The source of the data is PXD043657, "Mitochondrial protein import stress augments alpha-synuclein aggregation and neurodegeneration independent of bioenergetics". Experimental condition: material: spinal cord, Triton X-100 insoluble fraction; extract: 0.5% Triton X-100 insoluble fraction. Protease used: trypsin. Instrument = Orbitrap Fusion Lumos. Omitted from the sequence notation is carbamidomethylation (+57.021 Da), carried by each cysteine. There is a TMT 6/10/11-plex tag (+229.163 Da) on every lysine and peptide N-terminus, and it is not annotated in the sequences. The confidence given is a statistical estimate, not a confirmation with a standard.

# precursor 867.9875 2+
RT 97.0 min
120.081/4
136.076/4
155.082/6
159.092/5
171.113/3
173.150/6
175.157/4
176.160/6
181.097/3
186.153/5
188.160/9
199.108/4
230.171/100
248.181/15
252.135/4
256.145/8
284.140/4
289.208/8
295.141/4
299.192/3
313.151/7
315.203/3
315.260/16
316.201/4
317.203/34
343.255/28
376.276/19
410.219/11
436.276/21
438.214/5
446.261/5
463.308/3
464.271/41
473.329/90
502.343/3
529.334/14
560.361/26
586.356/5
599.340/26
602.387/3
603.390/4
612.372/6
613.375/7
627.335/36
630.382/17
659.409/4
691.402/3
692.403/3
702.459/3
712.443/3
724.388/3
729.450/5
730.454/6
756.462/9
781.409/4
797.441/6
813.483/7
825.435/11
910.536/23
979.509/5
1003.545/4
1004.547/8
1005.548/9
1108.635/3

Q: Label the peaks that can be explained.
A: F immonium (120.081), Y immonium (136.076), int(PG) (155.082), W immonium (159.092), int(PT-CO) (171.113), int(PT-H2O) (181.097), int(PT) (199.108), tag ion (230.171), int(PGP) (252.135), int(PW-CO) (256.145), int(PW) (284.140), a1 (289.208), b1 (317.203), y1 (376.276), a2 (436.276), int(PGPW) (438.214), b2-H2O (446.261), b2 (464.271), y2 (473.329), a3 (599.340), b3 (627.335), y3 (659.409), b4 (724.388), y4 (756.462), a5 (797.441), y5 (813.483), b5 (825.435), y6 (910.536), b7 (979.509), y8 (1108.635)

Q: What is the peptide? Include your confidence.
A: SFYPTPGPWPK, very high
Another precursor seems to contribute: LWTVPTNMPSK, charge 2, m/z 866.50; its peaks: y2 (463.308), b2 (529.334), y3 (560.361), b3 (630.382), y4 (691.402), b4 (729.450), y7 (1003.545)